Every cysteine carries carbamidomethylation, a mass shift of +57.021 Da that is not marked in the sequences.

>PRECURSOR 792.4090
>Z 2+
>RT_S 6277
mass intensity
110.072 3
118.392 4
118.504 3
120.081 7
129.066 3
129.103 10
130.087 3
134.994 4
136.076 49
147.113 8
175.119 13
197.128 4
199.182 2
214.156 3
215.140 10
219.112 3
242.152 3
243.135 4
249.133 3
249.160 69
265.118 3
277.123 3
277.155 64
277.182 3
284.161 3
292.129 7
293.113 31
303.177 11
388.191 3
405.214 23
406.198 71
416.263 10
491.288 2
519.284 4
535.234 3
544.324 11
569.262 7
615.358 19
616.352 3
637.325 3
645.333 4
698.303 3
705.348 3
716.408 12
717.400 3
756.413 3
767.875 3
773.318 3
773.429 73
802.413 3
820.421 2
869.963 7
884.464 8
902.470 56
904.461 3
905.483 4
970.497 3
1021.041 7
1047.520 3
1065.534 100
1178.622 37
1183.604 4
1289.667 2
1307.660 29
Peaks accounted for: y9 at 1065.534 | y7 at 773.429 | b3 at 406.198 | a2 at 249.160 | b2 at 277.155 | y8 at 902.470 | immonium Y at 136.076 | y10 at 1178.622 | YQ(deam) internal at 293.113 | y11 at 1307.660 | y5 at 615.358 | y1 at 175.119 | y6 at 716.408 | y4 at 544.324 | y2 at 303.177 | y3 at 416.263 | Q(deam)I-CO internal at 215.140 | y8-H2O at 884.464 | YQ(deam)IY internal at 569.262 | b4 at 519.284 | Q(deam)I internal at 243.135 | y11-H2O++ at 645.333 | QI-CO internal at 214.156 | y9-H2O at 1047.520 | YQ(deam)-CO internal at 265.118 | QI internal at 242.152 | b3-H2O at 388.191 | a4 at 491.288
Peptide call: IYQ(deam)IYEGTAQIQR, probability 99%
Molecular formula: C71H110N18O23
Mass error: +2.7 ppm
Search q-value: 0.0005
Measured neutral mass: 1582.803 Da

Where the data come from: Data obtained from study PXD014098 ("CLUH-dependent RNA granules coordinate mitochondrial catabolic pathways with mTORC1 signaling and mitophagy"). Source organism: Mus musculus. Conditions of this sample: material: primary hepatocytes; genotype: liver-specific Cluh knockout. The peptides result from digestion with trypsin. Note that the data were acquired on Q Exactive with HCD fragmentation.